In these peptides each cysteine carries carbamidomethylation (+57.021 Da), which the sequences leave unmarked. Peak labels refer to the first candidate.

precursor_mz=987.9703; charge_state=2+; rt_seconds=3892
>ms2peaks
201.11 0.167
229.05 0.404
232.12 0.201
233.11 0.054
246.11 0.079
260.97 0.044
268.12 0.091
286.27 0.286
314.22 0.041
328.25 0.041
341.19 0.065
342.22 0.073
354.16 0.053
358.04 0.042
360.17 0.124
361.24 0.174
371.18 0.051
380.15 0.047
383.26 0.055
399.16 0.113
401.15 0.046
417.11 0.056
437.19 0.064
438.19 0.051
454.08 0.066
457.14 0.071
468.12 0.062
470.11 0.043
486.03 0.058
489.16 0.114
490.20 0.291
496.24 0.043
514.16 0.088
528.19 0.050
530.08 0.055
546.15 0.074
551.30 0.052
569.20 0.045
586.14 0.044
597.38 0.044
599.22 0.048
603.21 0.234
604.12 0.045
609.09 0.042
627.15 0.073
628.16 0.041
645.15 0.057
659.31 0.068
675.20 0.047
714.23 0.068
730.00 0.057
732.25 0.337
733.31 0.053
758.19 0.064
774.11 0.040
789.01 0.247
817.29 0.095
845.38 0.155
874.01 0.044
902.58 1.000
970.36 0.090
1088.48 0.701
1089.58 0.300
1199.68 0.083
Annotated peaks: 902.58 [y8], 1088.48 [y9], 229.05 [b2], 732.25 [y6], 1089.58 [y9 isotope], 490.20 [y4], 789.01 [y13++], 603.21 [y5], 232.12 [y2], 361.24 [y3], 201.11 [a2], 845.38 [y7], 399.16 [b4], 817.29 [y14++], 342.22 [b3], 627.15 [b6], 714.23 [y6-H2O], 758.19 [b7], 733.31 [y6 isotope], 371.18 [a4], 599.22 [a6], 604.12 [y5 isotope], 586.14 [y5-NH3], 874.01 [y15++], 496.24 [b5], 314.22 [a3]
First choice: IDLGPMMEWGLEIEEGR
Match confidence: 99%
Modified residues: none | Calculated mass: 1973.9227 Da | Precursor error: +1.7 ppm | Intensity explained: 67% | Bonds covered: 14 of 16 | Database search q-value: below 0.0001 | Organism: Bacillus subtilis | Observed mass: 1973.926 Da | Order not shown by the fragments: I1-D2, G16-R17

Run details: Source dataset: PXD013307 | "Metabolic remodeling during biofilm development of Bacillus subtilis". Sample species: Bacillus subtilis subsp. subtilis NCIB 3610 = ATCC 6051 = DSM 10. Conditions of this sample: strain: NCIB 3610; material: pellicle biofilm cells; time: 32 h. Proteolysis: trypsin. Fragmentation | HCD. Fragments were measured at unit resolution, so match them within 0.5 m/z.